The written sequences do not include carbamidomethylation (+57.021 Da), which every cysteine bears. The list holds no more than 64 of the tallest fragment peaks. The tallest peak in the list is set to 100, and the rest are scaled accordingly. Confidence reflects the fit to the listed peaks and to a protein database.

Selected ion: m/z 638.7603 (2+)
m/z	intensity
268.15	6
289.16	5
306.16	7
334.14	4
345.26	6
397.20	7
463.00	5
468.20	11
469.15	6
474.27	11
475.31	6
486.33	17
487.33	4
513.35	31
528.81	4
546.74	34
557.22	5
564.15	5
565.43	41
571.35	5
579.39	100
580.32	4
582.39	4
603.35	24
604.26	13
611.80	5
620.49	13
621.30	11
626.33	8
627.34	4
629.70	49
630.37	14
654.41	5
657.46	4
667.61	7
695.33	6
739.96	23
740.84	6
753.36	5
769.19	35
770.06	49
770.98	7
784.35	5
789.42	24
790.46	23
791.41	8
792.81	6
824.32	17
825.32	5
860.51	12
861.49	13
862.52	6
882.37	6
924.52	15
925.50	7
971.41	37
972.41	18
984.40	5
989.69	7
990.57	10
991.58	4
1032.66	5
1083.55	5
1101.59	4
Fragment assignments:
| m/z | ion |
|---|---|
| 306.16 | y2 +WT |
| 582.39 | y4 +EF |
| 784.35 | y6 +AM |
| 824.32 | b7 |
| 971.41 | b8 +F |
| 486.33 | b8++ |
| 579.39 | b9++ +W |
| 984.40 | y8-H2O |
| 629.70 | prec-H2O++ |
| 825.32 | b7 isotope |
| 972.41 | b8 isotope |
Sequences that fit:
  HHMSAMEFWT [0.99]
Modified residues: none
Formula: C57H77N15O15S2
Monoisotopic mass: 1275.5165 Da
Precursor error: -8.2 ppm
Share of listed intensity explained: 31%
Bond coverage: 5 of 9
Protein match: Glycosyl transferase CAP10 domain-containing protein (CHLRE_09g387652v5, A0A2K3DDX1)

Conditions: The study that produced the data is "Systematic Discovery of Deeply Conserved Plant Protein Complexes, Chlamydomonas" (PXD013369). Species sampled: Chlamydomonas reinhardtii. Sample conditions: run type: fraction series; strain: UTEX 2337 (cell wall-less); material: whole cells; extract: nuclear extract (CelLytic PN kit); method: size exclusion fractionation (BioSep-SEC-s4000), Orbitrap Fusion; fraction: 34. Digestion enzyme: trypsin. Fragments were measured at unit resolution, so match them within 0.5 m/z.